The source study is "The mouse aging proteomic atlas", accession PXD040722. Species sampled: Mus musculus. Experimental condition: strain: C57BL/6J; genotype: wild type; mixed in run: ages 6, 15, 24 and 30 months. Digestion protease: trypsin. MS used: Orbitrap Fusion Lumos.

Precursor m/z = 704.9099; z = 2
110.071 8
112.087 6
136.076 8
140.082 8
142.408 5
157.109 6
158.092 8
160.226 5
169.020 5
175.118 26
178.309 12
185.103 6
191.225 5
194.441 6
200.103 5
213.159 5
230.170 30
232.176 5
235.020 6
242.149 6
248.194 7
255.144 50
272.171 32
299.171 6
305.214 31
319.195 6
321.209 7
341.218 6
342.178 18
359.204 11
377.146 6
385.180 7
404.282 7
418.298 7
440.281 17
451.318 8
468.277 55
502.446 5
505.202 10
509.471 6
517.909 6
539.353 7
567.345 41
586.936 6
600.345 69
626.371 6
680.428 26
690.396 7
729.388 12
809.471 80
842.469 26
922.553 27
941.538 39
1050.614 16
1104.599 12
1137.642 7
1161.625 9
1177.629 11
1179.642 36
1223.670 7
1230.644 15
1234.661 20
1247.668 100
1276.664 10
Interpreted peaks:
y1 175.118
y2 272.171
y3 359.204
y5 600.345
y6 729.388
y7 842.469
y8 941.538
b1 468.277
b2 567.345
b3 680.428
b4 809.471
b5 922.553
b6 1050.614
b7 1137.642
y1-H2O 157.109
y1-NH3 158.092
y2-NH3 255.144
y3-NH3 342.178
a1 440.281
a2 539.353
VL internal 213.159
LQ internal 242.149
imm R-NH3 112.087
imm Y 136.076
intact tag 305.214
Sequence: (tmtpro)-YVLELQSPR (almost certain)
Mods: a TMTpro tag on the N-terminus; Formula: C58[13C]7H106N14[15N]2O18; Calculated mass: 1407.8047 Da; Mass error: +0.4 ppm; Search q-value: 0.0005; Protein match: Isoform 2 of PDZ and LIM domain protein 7 (Pdlim7, Q3TJD7-2); Species: Mus musculus; Neutral mass: 1407.805 Da; Order not fixed by the main ion series: none